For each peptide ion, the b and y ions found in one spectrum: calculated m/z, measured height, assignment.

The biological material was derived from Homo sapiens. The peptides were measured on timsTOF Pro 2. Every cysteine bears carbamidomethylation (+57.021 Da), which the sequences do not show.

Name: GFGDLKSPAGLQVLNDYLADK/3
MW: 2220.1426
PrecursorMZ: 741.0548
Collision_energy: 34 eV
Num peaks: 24
377.15 47 b4
446.26 60 y4
490.23 51 b5
522.28 64 b11(2+)
586.31 46 b12(2+)
589.81 57 y10(2+)
609.32 60 y5
635.84 63 b13(2+)
674.86 63 y12(2+)
705.36 59 b7
724.35 48 y6
749.41 81 b15(2+)
838.39 54 y7
873.45 99 b9
888.45 35 b17(2+)
930.47 42 b10
951.48 7 y8
1009.03 100 y19(2+)
1038.03 80 b20(2+)
1043.55 38 b11
1050.55 37 y9
1171.61 37 b12
1178.61 38 y10
1270.68 28 b13

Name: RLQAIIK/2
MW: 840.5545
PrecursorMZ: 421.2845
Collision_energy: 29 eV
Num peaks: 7
260.20 13 y2
270.19 20 b2
398.25 14 b3
469.29 26 b4
572.38 16 y5
582.37 100 b5
695.46 36 b6

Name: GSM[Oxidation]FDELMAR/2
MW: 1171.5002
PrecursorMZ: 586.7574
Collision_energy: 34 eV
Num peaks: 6
377.20 38 y3
490.28 49 y4
619.32 27 y5
734.35 10 y6
881.42 100 y7
1028.45 21 y8

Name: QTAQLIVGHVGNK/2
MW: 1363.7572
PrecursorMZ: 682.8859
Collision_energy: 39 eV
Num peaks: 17
261.16 31 y2
301.15 64 b3
318.18 100 y3
417.25 31 y4
429.21 59 b4
542.29 60 b5
554.30 82 y5
611.33 47 y6
655.38 35 b6
710.39 99 y7
823.48 45 y8
936.56 25 y9
948.53 27 b9
1047.59 31 b10
1064.62 63 y10
1135.66 31 y11
1236.71 31 y12

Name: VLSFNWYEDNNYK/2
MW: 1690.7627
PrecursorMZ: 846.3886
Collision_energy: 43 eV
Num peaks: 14
300.19 43 b3
310.18 54 y2
538.26 38 y4
561.30 78 b5
653.29 36 y5
747.38 27 b6
782.33 61 y6
910.45 45 b7
945.39 21 y7
1131.47 100 y8
1245.52 26 y9
1382.60 40 b11
1392.59 21 y10
1479.62 31 y11

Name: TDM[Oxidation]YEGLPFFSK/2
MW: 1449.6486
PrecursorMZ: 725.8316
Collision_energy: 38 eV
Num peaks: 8
625.33 57 y5
713.24 66 b6
738.42 34 y6
795.44 31 y7
826.33 100 b7
924.48 96 y8
1087.55 76 y9
1217.52 69 b10

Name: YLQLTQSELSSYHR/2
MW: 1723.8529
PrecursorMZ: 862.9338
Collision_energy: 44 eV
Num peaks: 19
277.15 49 b2
405.21 100 b3
475.24 54 y3
518.30 59 b4
562.27 75 y4
619.34 77 b5
649.31 91 y5
747.40 66 b6
762.39 42 y6
891.43 34 y7
963.48 20 b8
978.46 40 y8
1076.56 40 b9
1106.52 79 y9
1163.59 24 b10
1207.57 55 y10
1320.65 16 y11
1448.71 48 y12
1550.75 32 b13